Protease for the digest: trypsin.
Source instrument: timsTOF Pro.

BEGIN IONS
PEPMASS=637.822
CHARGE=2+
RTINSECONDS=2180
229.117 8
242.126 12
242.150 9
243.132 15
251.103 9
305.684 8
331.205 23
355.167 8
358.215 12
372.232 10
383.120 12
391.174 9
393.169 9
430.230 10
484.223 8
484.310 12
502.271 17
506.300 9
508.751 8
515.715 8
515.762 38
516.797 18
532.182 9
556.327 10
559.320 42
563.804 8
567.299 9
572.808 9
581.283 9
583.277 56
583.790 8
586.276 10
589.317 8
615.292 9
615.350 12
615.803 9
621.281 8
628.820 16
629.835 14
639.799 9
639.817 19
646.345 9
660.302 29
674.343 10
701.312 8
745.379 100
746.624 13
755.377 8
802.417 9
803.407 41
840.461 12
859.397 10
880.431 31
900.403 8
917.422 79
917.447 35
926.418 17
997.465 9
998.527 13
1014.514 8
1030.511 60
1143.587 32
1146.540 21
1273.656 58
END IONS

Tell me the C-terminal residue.
R (arginine).

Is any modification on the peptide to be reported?
Yes. To be listed: deamidation on N4.

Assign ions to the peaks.
331.205 (y3), 358.215 (b3), 515.762 (y10++), 559.320 (y5), 628.820 (p-H2O++), 745.379 (y7), 802.417 (y8), 900.403 (y9-NH3), 917.422 (y9), 926.418 (b9-H2O), 1030.511 (y10), 1143.587 (y11)

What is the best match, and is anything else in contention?
MLLN[+0.9840]GGELDGVR (very likely, 95%)

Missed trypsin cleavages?
Missed sites: 0.

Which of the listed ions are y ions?
y3, y5, y7, y8, y9, y10 and y11.

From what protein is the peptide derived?
Beta-lactamase family protein (CCNA_03294, A0A0H3CB89), residues 285 to 296.